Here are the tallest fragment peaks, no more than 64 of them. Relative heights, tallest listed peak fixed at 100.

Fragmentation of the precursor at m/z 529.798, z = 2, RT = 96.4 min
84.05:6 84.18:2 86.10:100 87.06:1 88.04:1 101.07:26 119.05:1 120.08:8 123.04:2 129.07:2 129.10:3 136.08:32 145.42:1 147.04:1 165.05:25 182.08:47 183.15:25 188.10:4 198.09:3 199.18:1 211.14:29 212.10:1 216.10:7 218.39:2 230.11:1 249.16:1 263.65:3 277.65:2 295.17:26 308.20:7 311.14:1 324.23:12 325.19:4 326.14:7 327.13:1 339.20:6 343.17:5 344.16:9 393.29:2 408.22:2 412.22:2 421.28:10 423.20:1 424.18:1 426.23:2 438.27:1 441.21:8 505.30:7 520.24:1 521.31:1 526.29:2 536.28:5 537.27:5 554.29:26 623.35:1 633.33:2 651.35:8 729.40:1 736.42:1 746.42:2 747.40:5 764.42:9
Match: NTQPIPILY
Posterior probability: 99%
Next best: n/a
Mods: none
Matched intensity: 84%
Bonds covered: 7 of 8
Source protein: Protein PRRC2C (PRRC2C, Q9Y520)
Observed mass: 1057.581 Da
Order not shown by the fragments: N1-T2
Labelled peaks: 182.08 -> y1, 295.17 -> y2, 505.30 -> y4, 216.10 -> b2, 344.16 -> b3, 441.21 -> b4, 554.29 -> b5, 651.35 -> b6, 764.42 -> b7, 198.09 -> b2-H2O, 326.14 -> b3-H2O, 327.13 -> b3-NH3, 423.20 -> b4-H2O, 424.18 -> b4-NH3, 536.28 -> b5-H2O, 537.27 -> b5-NH3, 633.33 -> b6-H2O, 746.42 -> b7-H2O, 747.40 -> b7-NH3, 87.06 -> a1, 188.10 -> a2, 623.35 -> a6, 183.15 -> internal-PI-CO, 211.14 -> internal-PI, 212.10 -> internal-TQ-H2O, 230.11 -> internal-TQ, 308.20 -> internal-PIP, 324.23 -> internal-IPI, 339.20 -> internal-QPI, 421.28 -> internal-PIPI, 84.05 -> imm. Q-NH3, 86.10 -> imm. L/I, 101.07 -> imm. Q, 136.08 -> imm. Y

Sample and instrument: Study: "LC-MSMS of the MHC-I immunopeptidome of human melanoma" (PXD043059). Taxonomy: Homo sapiens. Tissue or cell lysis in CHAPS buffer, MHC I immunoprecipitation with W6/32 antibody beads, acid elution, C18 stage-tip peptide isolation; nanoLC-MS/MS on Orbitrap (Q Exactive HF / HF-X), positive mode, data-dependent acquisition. Experimental condition: extract: MHC class I immunoprecipitated peptides. Protease: none.